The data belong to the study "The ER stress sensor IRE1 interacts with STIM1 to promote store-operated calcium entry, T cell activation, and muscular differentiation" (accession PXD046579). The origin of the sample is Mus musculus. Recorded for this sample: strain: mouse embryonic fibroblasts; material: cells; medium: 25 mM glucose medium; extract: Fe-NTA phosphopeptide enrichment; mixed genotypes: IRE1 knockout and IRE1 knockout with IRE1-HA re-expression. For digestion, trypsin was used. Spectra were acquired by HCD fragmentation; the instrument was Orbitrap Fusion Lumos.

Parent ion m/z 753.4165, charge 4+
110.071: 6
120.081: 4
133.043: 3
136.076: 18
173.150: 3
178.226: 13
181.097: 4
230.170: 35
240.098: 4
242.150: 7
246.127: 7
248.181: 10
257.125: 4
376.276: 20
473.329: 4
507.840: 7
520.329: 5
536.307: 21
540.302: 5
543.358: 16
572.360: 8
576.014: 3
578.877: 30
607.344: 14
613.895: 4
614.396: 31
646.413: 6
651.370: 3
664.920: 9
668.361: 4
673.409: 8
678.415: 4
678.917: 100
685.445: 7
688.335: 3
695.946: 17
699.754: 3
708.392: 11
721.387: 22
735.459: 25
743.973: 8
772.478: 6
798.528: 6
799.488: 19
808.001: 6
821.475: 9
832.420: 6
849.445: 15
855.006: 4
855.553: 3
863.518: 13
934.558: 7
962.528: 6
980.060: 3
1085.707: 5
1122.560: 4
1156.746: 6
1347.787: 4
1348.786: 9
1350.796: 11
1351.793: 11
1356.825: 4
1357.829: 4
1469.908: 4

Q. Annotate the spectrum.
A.
y1+	376.28
y2+	536.31
y3+	607.34
y4+	721.39
y5+	849.45
y6+	962.53
y7+	1122.56
b5++	507.84
b6+	1085.71
b6++	543.36
b7+	1156.75
b7++	578.88
b8++	614.40
b9+	1356.83
b9++	678.92
b10+	1469.91
b10++	735.46
b11++	799.49
b12++	863.52
y5-NH3+	832.42
b12-NH3++	855.01
LQ internal	242.15
QQ internal	257.13
imm C(cam)	133.04
imm Y	136.08
cleaved tag	230.17
b9+ isotope	1357.83

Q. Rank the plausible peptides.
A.
#1 [+229.1629]-IK[+229.1629]VSQAAAELQQYC[+57.0215]IQNAC[+57.0215]K[+229.1629] [99%]

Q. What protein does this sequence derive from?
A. Guanine nucleotide-binding protein G(I)/G(S)/G(O) subunit gamma-10 (Gng10, Q9CXP8), residues 26 to 45.